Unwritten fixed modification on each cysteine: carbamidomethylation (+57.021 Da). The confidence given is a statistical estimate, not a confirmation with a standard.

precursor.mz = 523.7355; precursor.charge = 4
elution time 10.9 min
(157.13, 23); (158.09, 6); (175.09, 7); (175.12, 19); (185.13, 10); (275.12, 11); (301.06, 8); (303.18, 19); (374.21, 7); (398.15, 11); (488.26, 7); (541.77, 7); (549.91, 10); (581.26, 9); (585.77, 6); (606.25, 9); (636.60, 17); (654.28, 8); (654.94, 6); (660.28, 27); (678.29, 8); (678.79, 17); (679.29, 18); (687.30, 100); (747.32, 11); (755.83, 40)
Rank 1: LAMEHHPDRNGGCENAAGR
Certainty: 0.99
Modified residues: only the fixed ones
Chemical formula: C82H130N32O29S2
Calculated mass: 2090.9123 Da
Precursor mass error: +0.3 ppm
Matched intensity: 88%
Backbone bonds with an ion: 10 of 18
Species: Caulobacter vibrioides
Precursor neutral mass: 2090.913 Da
Peak labels:
| m/z | ion |
|---|---|
| 157.13 | a2 |
| 158.09 | y1-NH3 |
| 175.12 | y1 |
| 185.13 | b2 |
| 275.12 | int. HH |
| 303.18 | y3 |
| 374.21 | y4 |
| 398.15 | int. MEH |
| 488.26 | y5 |
| 549.91 | y15+++ |
| 581.26 | y11++ |
| 636.60 | y17+++ |
| 660.28 | y18+++ |
| 678.29 | y13-H2O++ |
| 678.79 | y13-NH3++ |
| 679.29 | y13-NH3++ M+1 |
| 687.30 | y13++ |
| 747.32 | y14-NH3++ |
| 755.83 | y14++ |

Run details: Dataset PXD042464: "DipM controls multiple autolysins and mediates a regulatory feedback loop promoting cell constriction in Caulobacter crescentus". Sampled organism(s): Caulobacter vibrioides. Conditions of this sample: strain: NA1000 derivative; material: cells; extract: anti-FLAG co-immunoprecipitation after formaldehyde crosslinking. The proteins had been digested by trypsin. Fragmentation was carried out by HCD, with Q Exactive Plus as the instrument.